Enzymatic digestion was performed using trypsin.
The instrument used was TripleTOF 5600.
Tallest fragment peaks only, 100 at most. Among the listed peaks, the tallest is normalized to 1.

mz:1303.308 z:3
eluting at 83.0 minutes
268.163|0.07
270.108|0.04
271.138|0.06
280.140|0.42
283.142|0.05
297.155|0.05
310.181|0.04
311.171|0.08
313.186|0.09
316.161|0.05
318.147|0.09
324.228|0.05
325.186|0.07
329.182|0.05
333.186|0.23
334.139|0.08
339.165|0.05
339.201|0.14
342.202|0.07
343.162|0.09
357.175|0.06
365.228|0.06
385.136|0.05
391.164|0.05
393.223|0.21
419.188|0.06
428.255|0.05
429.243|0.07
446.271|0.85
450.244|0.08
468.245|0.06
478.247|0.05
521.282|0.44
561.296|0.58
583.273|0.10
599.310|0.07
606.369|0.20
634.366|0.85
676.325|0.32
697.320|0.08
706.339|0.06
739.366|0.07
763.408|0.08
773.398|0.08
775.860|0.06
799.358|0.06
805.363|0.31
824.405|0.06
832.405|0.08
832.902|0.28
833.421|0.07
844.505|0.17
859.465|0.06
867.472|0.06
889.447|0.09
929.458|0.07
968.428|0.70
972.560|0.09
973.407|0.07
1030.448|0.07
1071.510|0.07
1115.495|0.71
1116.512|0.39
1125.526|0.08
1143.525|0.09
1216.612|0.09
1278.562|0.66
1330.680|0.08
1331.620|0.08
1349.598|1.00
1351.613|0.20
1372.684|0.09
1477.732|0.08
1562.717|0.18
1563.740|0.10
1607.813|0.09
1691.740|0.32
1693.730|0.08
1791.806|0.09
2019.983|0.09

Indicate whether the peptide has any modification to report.
Nope.

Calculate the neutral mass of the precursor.
Neutral mass: 3906.902 Da; formula: (m/z − 1.00728) × 3.

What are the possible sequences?
AHAIQLPIGAEDNFEGIIDLVENVAYFYEDDLGTR
Match confidence: 0.99

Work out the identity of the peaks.
y11 1349.598
y4 446.271
b6 634.366
y9 1115.495
y8 968.428
y10 1278.562
y5 561.296
b5 521.282
b3 280.140
y14 1691.740
y6 676.325
y7 805.363
y3 333.186
b4 393.223
a6 606.369
y13 1562.717
b8 844.505
int(QLP) 339.201
int(PIGAED) 583.273
int(VEN) 343.162
b10 972.560
int(AIQ) 313.186
b13 1330.680
b14 1477.732
b16++ 832.405
int(HAIQ) 450.244
int(FEG) 334.139
int(IID) 342.202
int(PIG) 268.163
b14++ 739.366
y4-NH3 429.243
a4 365.228
int(PIGAE) 468.245
y4-H2O 428.255
y3-NH3 316.161
int(LPI) 324.228

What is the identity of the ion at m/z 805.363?
The peak at m/z 805.363 belongs to y7, i.e. the last 7 residues (EDDLGTR), charge 1+.

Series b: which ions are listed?
b3, b4, b5, b6, b8, b10, b13, b14 and b16.

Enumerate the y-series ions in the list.
y3, y4, y5, y6, y7, y8, y9, y10, y11, y13 and y14.